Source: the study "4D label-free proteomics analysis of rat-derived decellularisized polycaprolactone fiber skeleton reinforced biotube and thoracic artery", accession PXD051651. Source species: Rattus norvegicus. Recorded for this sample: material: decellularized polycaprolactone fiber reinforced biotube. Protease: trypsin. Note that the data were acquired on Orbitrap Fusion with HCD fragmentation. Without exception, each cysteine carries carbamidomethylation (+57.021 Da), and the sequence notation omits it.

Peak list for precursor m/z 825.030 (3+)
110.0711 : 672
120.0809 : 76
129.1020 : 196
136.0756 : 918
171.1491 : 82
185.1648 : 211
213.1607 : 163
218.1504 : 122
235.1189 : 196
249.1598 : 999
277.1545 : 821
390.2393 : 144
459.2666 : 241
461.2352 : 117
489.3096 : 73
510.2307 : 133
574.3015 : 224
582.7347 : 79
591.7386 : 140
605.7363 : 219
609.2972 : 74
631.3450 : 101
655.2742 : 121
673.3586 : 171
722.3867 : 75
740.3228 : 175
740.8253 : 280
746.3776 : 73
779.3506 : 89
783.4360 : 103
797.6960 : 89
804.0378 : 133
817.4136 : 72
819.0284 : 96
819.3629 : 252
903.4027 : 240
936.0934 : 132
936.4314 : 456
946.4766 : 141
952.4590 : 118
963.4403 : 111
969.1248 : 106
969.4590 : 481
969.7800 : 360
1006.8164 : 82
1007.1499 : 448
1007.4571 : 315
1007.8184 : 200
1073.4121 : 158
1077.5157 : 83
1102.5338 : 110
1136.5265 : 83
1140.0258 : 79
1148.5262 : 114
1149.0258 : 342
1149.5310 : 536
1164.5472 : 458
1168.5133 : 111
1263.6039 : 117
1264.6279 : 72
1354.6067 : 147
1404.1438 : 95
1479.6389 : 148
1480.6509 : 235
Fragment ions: immonium H = 110.0711; y11 = 1164.5472; precursor-NH3+++ = 819.3629; y5 = 459.2666; b9++ = 605.7363; b2 = 235.1189; y7 = 673.3586; b8 = 1073.4121; y9 = 946.4766; b10++ = 655.2742; y12 = 1263.6039; y20++ = 1168.5133; precursor-H2O+++ = 819.0284; y20+++ = 779.3506; y10 = 1077.5157; immonium F = 120.0809
ID: HPDEM[+15.9949]FWNHVSMCIVN[+0.9840]GGGIR (85%); alternatively HPDEMFW[+15.9949]NHVSMCIVN[+0.9840]GGGIR (10%)
These differ only in where the modification sits.
Modified residues: oxidation on M5 and deamidation on N16
Elemental formula: C106H157N31O32S3
Monoisotopic mass: 2472.0773 Da
Intensity explained: 23%
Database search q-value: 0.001
Protein match: 5'-nucleotidase (Nt5e, P21588)
Residues: 377-397
Residues whose order the peaks leave open: D3-N8, C13-I14, V15-N16, G17-R21